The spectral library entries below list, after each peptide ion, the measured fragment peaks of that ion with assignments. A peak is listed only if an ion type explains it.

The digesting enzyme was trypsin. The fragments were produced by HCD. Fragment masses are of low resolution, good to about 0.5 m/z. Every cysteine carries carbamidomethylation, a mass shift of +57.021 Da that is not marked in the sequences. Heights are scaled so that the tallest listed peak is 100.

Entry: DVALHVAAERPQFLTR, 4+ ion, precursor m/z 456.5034
<peak mz="157.16" i="13"/> y1-H2O
<peak mz="175.20" i="15"/> y1
<peak mz="187.14" i="100"/> a2
<peak mz="215.19" i="10"/> b2
<peak mz="286.20" i="9"/> b3
<peak mz="332.93" i="18"/> y5²⁺
<peak mz="355.02" i="15"/> b10³⁺
<peak mz="381.22" i="12"/> b4-H2O or y6²⁺
<peak mz="475.78" i="26"/> y12³⁺
<peak mz="559.69" i="13"/> y9²⁺
<peak mz="594.86" i="33"/> y10²⁺
<peak mz="644.55" i="61"/> y11²⁺ or b12²⁺
<peak mz="713.03" i="7"/> y12²⁺
ID confidence: near certain, 98%